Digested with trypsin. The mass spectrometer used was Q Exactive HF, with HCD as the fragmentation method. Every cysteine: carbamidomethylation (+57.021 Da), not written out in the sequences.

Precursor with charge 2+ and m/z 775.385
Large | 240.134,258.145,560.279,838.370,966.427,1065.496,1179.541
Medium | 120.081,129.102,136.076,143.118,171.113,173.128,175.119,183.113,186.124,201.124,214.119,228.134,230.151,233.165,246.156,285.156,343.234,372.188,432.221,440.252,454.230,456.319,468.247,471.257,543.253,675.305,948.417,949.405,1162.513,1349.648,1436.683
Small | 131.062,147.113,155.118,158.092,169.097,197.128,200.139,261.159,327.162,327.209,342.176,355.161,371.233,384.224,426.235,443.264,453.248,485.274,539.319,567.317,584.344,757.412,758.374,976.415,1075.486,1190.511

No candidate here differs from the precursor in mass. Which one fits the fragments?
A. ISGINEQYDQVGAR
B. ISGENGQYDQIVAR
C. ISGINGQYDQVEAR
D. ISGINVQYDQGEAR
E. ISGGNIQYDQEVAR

Candidate D. Matched b and y ions: 10 for A, 6 for B, 10 for C, 16 for D and 6 for E.

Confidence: 99%
Identified fragments: 136.076 Y immonium | 143.118 GI-CO internal | 158.092 y1-NH3 | 171.113 GI internal | 173.128 a2 | 175.119 y1 | 183.113 b2-H2O | 186.124 NV-CO internal | 200.139 IN-CO internal | 201.124 b2 | 214.119 NV internal | 228.134 IN internal | 230.151 a3 | 240.134 b3-H2O | 246.156 y2 | 258.145 b3 | 285.156 GIN internal | 342.176 NVQ internal | 343.234 a4 | 371.233 b4 | 372.188 SGIN internal | 384.224 GINV internal | 432.221 y4 | 468.247 b5-NH3 | 485.274 b5 | 543.253 y5-NH3 | 560.279 y5 | 567.317 b6-NH3 | 584.344 b6 | 675.305 y6 | 838.370 y7 | 948.417 y8-H2O | 949.405 y8-NH3 | 966.427 y8 | 1065.496 y9 | 1162.513 y10-NH3 | 1179.541 y10 | 1349.648 y12 | 1436.683 y13